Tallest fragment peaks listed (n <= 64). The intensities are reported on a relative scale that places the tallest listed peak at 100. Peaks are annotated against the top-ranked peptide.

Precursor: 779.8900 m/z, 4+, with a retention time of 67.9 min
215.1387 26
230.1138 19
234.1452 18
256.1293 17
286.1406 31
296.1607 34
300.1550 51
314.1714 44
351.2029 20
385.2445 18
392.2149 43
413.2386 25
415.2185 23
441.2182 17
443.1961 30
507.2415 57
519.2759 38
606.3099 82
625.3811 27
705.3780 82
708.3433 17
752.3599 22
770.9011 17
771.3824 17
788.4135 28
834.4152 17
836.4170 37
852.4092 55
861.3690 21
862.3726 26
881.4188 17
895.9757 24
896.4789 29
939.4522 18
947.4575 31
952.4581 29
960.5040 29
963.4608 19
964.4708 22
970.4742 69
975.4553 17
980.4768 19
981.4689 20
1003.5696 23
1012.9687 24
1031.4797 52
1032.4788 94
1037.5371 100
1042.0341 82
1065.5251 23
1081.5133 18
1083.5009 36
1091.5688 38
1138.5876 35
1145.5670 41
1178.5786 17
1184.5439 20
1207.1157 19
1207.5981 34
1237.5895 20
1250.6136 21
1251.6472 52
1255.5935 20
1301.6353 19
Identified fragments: 1037.5371: y10; 1042.0341: y19(2+); 1251.6472: y12; 314.1714: b3; 1091.5688: y20(2+); 519.2759: y10(2+); 1138.5876: y11; 296.1607: b3-H2O; 286.1406: internal-EGV; 960.5040: y18(2+); 896.4789: y17(2+) 13C; 625.3811: y6; 895.9757: y17(2+); 415.2185: b4; 1250.6136: y23(2+); 1237.5895: b23-H2O(2+); 1207.1157: y22(2+); 256.1293: internal-TPG; 1178.5786: y21(2+)
Assignment: AEITTTSGC[Propionamide]VYEGVFHVLTPGEEPRPGAK
Conf.: weak

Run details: Material from Ectocarpus siliculosus was analysed. The sample: strain: Ec32; material: histones from isolated nuclei; extract: acid-extracted histones, SDS-PAGE gel band, protease digest. Enzymatic digestion was performed using trypsin. How were the spectra acquired? On Q Exactive HF-X, using HCD.